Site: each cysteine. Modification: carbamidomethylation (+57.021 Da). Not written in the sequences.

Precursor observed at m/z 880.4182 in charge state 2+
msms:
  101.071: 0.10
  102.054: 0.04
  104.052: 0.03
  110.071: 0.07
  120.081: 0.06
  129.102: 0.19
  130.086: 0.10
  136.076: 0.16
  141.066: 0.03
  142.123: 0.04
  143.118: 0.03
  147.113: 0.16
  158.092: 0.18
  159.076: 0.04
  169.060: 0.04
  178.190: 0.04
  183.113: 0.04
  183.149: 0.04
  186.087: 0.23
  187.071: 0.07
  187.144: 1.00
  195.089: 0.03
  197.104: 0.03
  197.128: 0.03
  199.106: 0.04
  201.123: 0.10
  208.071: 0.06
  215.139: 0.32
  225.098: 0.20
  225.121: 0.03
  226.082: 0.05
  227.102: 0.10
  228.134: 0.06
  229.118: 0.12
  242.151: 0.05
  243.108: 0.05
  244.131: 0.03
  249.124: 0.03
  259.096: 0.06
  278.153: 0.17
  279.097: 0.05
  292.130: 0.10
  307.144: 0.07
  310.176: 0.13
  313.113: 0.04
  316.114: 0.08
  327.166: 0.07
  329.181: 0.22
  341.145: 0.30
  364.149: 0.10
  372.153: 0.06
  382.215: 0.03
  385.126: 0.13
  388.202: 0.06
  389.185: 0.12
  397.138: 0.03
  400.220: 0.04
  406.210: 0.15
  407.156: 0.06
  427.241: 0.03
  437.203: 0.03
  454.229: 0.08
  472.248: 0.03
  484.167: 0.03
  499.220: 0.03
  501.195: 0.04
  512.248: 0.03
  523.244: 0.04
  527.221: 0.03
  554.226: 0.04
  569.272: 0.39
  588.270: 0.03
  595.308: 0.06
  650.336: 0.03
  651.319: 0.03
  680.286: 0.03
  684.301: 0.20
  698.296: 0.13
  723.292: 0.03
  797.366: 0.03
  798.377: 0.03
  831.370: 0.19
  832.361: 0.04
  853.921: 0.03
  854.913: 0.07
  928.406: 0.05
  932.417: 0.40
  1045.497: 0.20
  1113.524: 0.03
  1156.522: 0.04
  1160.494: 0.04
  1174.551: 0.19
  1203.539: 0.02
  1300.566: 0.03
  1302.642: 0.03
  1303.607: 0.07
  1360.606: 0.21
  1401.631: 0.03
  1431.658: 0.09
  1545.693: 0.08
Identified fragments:
147.11  y1 +K
278.15  y2 +M
406.21  y3 +Q
569.27  y4 +Y
684.30  y5 +D
831.37  y6 +F
932.42  y7 +T
1045.50  y8 +L
1174.55  y9 +E
1360.61  y11 +GE
1431.66  y12 +A
1545.69  y13 +N
215.14  b2 +TI
329.18  b3 +N
400.22  b4 +A
129.10  y1-H2O
130.09  y1-NH3
388.20  y3-H2O
389.19  y3-NH3
1156.52  y9-H2O
197.13  b2-H2O
698.30  b7-NH3
187.14  a2
158.09  NA-CO internal
159.08  GE-CO internal
169.06  GE-H2O internal
186.09  NA internal
187.07  GE internal
228.13  IN internal
243.11  NAG internal
249.12  TF internal
279.10  DY internal
292.13  YQ internal
316.11  GEE internal
364.15  TFD internal
372.15  NAGE internal
407.16  DYQ internal
554.23  FDYQ internal
101.07  immonium Q
102.05  immonium E
104.05  immonium M
120.08  immonium F
136.08  immonium Y
Proposed sequence: TINAGEELTFDYQMK
P(correct): 0.99
Mods: none
Chemical formula: C77H118N18O27S
Share of listed intensity explained: 67%
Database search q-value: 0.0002

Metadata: Digest: trypsin. Instrument for these spectra: Orbitrap Fusion Lumos.